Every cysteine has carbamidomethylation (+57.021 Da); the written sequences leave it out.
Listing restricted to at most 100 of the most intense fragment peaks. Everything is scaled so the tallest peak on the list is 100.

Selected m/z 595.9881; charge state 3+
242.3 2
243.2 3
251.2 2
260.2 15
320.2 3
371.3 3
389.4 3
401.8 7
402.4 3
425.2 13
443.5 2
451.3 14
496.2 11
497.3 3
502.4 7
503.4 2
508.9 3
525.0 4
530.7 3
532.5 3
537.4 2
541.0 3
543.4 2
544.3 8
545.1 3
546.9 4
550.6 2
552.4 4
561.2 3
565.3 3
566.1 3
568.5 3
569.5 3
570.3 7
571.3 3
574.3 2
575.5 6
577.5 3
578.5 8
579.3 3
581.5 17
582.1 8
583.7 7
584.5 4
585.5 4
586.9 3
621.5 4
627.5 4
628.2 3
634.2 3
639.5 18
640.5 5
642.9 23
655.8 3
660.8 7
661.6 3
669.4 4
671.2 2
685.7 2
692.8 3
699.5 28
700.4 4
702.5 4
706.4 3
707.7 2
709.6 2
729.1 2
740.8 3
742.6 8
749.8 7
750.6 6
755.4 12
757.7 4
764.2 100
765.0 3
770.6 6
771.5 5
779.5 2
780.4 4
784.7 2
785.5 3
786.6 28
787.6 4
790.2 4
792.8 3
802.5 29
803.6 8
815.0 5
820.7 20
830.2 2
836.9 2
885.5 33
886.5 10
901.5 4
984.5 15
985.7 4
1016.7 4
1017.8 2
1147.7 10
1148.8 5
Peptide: [Carbamyl]-AVRSLEADVYHLELK (85%)
Elemental formula: C79H128N22O25
Precursor error: +0.2 ppm
Bond coverage: 8 of 14
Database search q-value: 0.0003
From protein: Carbamoyl phosphate synthase pyrimidine-specific large chain (pyrAB, P25994)
Residues: 396-410
Taxon: Bacillus subtilis
Residues whose order the peaks leave open: A1-A7
Fragment assignments:
y2 260.2
y3-H2O 371.3
y3 389.4
y7^2 451.3
y4 502.4
y4 isotope 503.4
y5 639.5
y5 isotope 640.5
b11^2 642.9
b12^2 or b6 699.5
b13^2 764.2
y6 802.5
y6 isotope 803.6
b14^2 820.7
b8 885.5
b8 isotope 886.5
y7 901.5
b9 984.5
b9 isotope 985.7
y8 1016.7
y8 isotope 1017.8
b10 1147.7
b10 isotope 1148.8

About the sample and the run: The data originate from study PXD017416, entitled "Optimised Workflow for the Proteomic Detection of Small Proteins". Sample from Bacillus subtilis subsp. subtilis str. 168. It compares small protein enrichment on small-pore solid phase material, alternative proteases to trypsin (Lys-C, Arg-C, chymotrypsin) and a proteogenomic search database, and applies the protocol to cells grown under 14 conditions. Sample conditions: strain: 168 trp+; material: cells; extract: Lys-C digest; method: LTQ Orbitrap Elite, CID. Protein cleavage by trypsin. Spectra were acquired by CID fragmentation. Fragment tolerance: 0.5 m/z.